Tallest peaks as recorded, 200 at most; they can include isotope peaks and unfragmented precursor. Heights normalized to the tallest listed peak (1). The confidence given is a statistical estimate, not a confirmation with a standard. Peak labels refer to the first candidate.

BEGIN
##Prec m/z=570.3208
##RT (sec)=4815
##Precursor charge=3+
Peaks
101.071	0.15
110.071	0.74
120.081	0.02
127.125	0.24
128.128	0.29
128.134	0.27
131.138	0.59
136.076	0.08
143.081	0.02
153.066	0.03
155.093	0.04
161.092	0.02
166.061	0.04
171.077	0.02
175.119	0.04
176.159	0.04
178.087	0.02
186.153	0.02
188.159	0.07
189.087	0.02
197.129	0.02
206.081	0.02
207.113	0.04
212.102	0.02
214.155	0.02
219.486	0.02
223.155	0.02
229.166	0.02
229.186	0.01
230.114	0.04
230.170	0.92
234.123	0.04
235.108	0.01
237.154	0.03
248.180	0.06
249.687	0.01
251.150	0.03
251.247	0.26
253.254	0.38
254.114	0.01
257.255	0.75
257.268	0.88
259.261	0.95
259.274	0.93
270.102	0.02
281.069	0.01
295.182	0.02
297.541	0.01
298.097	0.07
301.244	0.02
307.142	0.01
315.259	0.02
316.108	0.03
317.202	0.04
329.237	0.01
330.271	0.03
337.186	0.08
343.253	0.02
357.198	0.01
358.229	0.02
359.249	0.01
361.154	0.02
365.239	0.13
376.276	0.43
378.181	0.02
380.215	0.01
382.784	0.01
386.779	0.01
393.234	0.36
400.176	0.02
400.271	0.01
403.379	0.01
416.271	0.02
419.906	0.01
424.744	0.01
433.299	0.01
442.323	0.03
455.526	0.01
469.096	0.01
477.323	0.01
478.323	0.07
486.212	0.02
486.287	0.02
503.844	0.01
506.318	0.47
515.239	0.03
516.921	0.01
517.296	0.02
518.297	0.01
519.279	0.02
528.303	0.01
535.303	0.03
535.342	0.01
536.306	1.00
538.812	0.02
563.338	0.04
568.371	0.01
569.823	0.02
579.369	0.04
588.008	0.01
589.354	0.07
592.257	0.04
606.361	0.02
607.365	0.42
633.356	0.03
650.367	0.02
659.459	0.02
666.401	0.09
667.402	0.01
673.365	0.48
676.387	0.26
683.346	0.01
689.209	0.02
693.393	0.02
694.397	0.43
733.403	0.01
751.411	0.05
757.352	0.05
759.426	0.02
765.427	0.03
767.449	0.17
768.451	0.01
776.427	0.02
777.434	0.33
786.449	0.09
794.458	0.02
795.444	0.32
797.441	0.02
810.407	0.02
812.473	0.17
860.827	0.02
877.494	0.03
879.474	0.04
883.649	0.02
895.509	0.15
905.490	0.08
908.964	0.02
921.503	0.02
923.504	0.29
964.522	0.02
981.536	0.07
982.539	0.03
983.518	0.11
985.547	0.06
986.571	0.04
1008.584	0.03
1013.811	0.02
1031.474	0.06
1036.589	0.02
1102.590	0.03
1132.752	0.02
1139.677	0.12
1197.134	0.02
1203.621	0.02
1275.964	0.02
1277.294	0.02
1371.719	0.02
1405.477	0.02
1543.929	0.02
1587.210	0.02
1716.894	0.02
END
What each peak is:
- Q immonium, 101.071
- H immonium, 110.071
- reporter ion, 127.125
- reporter ion, 128.128
- reporter ion, 128.134
- reporter ion, 131.138
- Y immonium, 136.076
- internal TS-CO, 161.092
- internal TS-H2O, 171.077
- internal TS, 189.087
- internal TQ-H2O, 212.102
- internal IH-CO, 223.155
- internal TQ, 230.114
- cleaved tag, 230.170
- internal IH, 251.150
- internal HC(+57.02)-CO, 270.102
- internal HC(+57.02), 298.097
- y3^2, 337.186
- y1-NH3, 359.249
- a1, 365.239
- y1, 376.276
- b1, 393.234
- a2, 478.323
- b2, 506.318
- y2-H2O, 518.297
- y2-NH3, 519.279
- y2, 536.306
- a3, 579.369
- b3-H2O, 589.354
- b3, 607.365
- a4, 666.401
- a4+i, 667.402
- y3, 673.365
- b4-H2O, 676.387
- b4, 694.397
- a5, 767.449
- a5+i, 768.451
- b5-H2O, 777.434
- y4, 786.449
- b5, 795.444
- a6, 895.509
- b6-H2O, 905.490
- b6, 923.504
- b7, 1036.589
- y7, 1102.590
Suggested sequence: (+229.16)-YLTSTQIHC(+57.02)K(+229.16) (99%)
Formula: C70[13C]8H127N17[15N]2O21S | Precursor mass error: +1.3 ppm

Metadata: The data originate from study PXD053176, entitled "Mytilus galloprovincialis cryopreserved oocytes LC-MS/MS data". Taxon: Mytilus galloprovincialis. Sample details: material: oocytes; multiplexed conditions: seawater control, DMSO 1.5 M, ethylene glycol 1.5 M, each cryoprotectant with flash freezing or monitored slow freezing; fraction: 6. Proteolysis: trypsin. Mass spectrometer used: LTQ Orbitrap Elite.